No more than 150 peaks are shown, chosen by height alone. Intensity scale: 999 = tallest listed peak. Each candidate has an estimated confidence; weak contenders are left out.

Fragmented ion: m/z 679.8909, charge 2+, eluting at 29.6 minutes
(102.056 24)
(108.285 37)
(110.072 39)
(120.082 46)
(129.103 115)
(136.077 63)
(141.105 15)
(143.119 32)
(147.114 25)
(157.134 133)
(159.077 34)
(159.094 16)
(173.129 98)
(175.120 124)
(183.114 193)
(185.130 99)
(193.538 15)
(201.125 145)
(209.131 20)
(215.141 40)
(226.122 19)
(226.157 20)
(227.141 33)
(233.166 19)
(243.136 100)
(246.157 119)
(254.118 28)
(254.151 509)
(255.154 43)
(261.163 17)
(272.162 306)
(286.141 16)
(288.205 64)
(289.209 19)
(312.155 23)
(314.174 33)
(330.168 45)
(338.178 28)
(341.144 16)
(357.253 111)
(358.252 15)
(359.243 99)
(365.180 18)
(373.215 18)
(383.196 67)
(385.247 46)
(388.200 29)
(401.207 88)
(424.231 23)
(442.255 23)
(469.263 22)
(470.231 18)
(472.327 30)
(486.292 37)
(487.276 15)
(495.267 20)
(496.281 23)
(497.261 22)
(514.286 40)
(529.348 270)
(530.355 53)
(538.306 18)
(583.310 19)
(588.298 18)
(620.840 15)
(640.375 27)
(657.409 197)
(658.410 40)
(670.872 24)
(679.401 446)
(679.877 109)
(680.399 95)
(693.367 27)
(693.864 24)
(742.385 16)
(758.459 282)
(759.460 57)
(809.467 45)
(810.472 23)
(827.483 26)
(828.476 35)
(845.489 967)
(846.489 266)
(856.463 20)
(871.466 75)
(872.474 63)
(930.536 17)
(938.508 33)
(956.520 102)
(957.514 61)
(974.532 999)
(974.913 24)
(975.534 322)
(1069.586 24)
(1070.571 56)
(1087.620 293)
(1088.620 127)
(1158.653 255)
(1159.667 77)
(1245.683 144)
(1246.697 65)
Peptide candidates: {"LSALESTQGLLAR": "99%"}
Modified residues: none
Calculated mass: 1357.7565 Da
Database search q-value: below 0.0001
From protein: Chemotaxis protein (C3Y92_13255, A0A4P6HLV4)
Position in protein: 80-92
Order not shown by the fragments: none
Peak assignments:
- 974.532: y9
- 845.489: y8
- 254.151: b3-H2O
- 975.534: y9 13C
- 272.162: b3
- 1087.620: y10
- 758.459: y7
- 529.348: y5
- 846.489: y8 13C
- 1158.653: y11
- 657.409: y6
- 183.114: b2-H2O
- 201.125: b2
- 1245.683: y12
- 157.134: int AL-CO
- 1088.620: y10 13C
- 175.120: y1
- 246.157: y2
- 357.253: a4
- 956.520: y9-H2O
- 243.136: int LE
- 185.130: int AL
- 359.243: y3
- 173.129: a2
- 401.207: int SALE
- 1246.697: y12 13C
- 759.460: y7 13C
- 530.355: y5 13C
- 385.247: b4
- 330.168: int LES
- 255.154: b3-H2O 13C
- 514.286: b5
- 215.141: int LE-CO
- 658.410: y6 13C
- 486.292: a5
- 159.077: int SA
- 314.174: int ALE
- 472.327: y4
- 640.375: y6-NH3
- 827.483: y8-H2O
- 102.056: imm E
- 496.281: b5-H2O
- 312.155: int LES-H2O
- 583.310: b6-H2O
- 358.252: a4 13C

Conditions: Recorded for this sample: material: cells; genotype: wild type; treatment: electron donor: methanol; dose: 20 mM; medium: sulfate basal medium with cobalt and vitamin B12; time: mid-exponential phase. Protease for the digest: trypsin. How were the spectra acquired? On Orbitrap Exploris 480, using HCD.